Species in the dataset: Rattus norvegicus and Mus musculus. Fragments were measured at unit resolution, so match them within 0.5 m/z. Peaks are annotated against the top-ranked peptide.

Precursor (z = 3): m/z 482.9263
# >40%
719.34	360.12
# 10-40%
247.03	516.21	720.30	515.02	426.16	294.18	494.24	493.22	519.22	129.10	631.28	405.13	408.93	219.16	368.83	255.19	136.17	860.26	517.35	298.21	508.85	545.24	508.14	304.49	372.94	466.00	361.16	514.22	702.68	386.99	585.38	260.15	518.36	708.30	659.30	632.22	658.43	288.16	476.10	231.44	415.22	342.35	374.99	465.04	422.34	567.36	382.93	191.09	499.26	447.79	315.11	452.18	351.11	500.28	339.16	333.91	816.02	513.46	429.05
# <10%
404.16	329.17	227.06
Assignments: 294.18: y2 +FK, 493.22: y4 +AQ, 719.34: y6 +PE, 408.93: y7^2 +P, 247.03: b2 +M[Oxidation]V, 631.28: b6, 513.46: b10^2, 405.13: y3-17, 360.12: b3 or y6^2, 404.16: y3-18 or b8-18^2, 632.22: b6 M+1, 720.30: y6 M+1
Hits: {"M[Oxidation]VIITGPPEAQFK": "high, 99%"}
Error: -1.2 ppm | Intensity explained: 33% | Measured neutral mass: 1445.757 Da | Residues the ladder does not order: M1-V2, I3-G6, P8-E9, F12-K13